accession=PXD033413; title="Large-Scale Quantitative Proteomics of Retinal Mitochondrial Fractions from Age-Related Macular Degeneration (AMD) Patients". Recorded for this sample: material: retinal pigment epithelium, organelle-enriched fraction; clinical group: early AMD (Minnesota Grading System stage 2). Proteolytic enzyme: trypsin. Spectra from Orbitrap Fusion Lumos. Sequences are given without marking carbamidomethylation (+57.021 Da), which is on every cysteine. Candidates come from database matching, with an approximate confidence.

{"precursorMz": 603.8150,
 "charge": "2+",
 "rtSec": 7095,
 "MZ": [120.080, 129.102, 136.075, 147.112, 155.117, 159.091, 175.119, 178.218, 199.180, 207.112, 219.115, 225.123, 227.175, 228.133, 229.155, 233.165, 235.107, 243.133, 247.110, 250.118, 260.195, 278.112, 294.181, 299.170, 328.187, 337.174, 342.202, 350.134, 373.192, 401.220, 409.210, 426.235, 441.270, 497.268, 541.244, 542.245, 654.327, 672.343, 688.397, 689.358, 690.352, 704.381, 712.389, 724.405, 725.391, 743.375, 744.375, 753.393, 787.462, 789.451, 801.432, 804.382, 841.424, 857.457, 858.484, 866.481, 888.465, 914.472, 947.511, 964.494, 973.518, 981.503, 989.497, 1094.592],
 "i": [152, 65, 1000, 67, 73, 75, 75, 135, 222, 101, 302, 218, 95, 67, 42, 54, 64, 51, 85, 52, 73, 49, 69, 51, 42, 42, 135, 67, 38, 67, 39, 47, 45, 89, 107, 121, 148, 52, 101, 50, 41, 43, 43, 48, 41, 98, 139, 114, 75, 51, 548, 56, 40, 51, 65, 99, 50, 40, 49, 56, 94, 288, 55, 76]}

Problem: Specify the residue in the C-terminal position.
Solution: K (lysine).

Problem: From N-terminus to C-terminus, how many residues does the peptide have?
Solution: 10 residues long.

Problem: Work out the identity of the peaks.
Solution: y1-H2O (129.102) | imm Y (136.075) | y1 (147.112) | b2-H2O (225.123) | b2 (243.133) | y2 (260.195) | y7 2+ (401.220) | internal PSLED (542.245) | y6 (704.381) | y7 (801.432) | y8 (964.494)

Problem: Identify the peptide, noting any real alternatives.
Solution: (ac)-SLYPSLEDLK
Probability correct: 0.99

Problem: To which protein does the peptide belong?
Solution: Syntenin-1 (SDCBP, O00560), residues 2 to 11; it is shared, with other genes numbering 1.

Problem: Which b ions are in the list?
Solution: b2.

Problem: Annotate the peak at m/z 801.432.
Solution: m/z 801.432 is labelled y7, which refers to the last 7 residues (PSLEDLK), charge 1+.